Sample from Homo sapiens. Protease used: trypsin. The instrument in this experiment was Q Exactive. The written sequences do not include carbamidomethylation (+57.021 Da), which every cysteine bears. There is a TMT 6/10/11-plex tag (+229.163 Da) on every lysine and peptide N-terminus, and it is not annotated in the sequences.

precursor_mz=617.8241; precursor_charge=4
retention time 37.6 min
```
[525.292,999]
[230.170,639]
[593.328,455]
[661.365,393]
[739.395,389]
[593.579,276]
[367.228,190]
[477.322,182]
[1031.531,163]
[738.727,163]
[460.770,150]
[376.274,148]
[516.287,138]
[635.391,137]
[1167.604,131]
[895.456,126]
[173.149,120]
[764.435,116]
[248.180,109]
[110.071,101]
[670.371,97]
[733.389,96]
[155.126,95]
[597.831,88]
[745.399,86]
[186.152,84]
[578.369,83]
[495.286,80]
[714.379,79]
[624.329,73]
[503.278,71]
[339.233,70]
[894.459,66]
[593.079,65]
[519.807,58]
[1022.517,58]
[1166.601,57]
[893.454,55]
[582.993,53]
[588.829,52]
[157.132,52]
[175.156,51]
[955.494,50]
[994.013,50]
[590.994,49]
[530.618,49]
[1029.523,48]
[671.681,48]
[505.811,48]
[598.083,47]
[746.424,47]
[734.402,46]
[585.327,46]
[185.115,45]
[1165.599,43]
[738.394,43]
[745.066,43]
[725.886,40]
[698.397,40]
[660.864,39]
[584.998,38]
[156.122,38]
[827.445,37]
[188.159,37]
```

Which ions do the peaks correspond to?
376.274 is y1, 477.322 is y2, 578.369 is y3, 635.391 is y4, 764.435 is y5, 460.770 is y6(2+), 525.292 is y7(2+), 894.459 is y11(2+), 367.228 is b1, 495.286 is b2, 624.329 is b3, 519.807 is b5(2+), 746.424 is y5-H2O, 516.287 is y7-H2O(2+), 661.365 is b8-H3PO4(2+), 725.886 is b9-H3PO4(2+), 339.233 is a1, 593.328 is prec-H3PO4(4+), 110.071 is Imm-H, 230.170 is whole tag, 593.579 is prec-H3PO4(4+) 13C

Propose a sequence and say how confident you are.
HQEGKVS(ph)DEREGTTK, high, 99%

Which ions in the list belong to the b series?
b1, b2, b3 and b5.